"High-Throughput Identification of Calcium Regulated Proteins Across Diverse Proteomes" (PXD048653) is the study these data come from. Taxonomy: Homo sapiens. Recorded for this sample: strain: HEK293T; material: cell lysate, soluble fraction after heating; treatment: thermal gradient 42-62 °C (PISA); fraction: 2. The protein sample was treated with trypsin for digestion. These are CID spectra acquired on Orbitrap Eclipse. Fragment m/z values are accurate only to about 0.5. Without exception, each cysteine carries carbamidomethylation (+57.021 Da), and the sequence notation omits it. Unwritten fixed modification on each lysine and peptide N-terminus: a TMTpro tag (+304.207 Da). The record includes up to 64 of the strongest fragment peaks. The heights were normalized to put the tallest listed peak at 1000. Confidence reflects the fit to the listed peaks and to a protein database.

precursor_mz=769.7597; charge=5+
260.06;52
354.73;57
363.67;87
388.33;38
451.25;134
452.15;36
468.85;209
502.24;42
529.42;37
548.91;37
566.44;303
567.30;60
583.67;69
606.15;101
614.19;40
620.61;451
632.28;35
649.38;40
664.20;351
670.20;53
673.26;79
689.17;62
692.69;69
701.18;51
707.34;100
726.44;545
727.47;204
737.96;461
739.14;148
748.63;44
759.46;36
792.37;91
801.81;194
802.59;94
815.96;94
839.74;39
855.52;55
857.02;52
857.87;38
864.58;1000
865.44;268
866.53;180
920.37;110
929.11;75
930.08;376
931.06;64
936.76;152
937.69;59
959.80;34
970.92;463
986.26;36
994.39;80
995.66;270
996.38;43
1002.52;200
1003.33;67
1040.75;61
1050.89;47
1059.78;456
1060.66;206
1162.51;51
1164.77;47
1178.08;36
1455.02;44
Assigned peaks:
- y1, 451.25
- y2, 566.44
- y3, 726.44
- y3^2+, 363.67
- y5, 936.76
- y5^2+, 468.85
- y6^2+, 548.91
- y9^2+, 759.46
- y10^2+, 815.96
- y11^2+, 864.58
- b10^2+, 737.96
- b11^2+, 801.81
- b13^2+, 930.08
- b14^2+, 995.66
- b15^2+, 1059.78
- b17^2+, 1164.77
- y7^2+ or b3, 606.15
- y1 isotope, 452.15
- y2 isotope, 567.30
- y3 isotope, 727.47
- y5 isotope, 937.69
Putative IDs: {"ADDICDHTLEQQQMQPLCFNCPICDK": "99%"}
Mods: only the fixed ones; Monoisotopic mass: 3843.7644 Da; Bond coverage: 12 of 25; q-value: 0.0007; Source protein: Calcium-binding and coiled-coil domain-containing protein 2 (CALCOCO2, Q13137); Residues: 402-427; Order taken from the database: A1-E10, C18-N20, P22-I23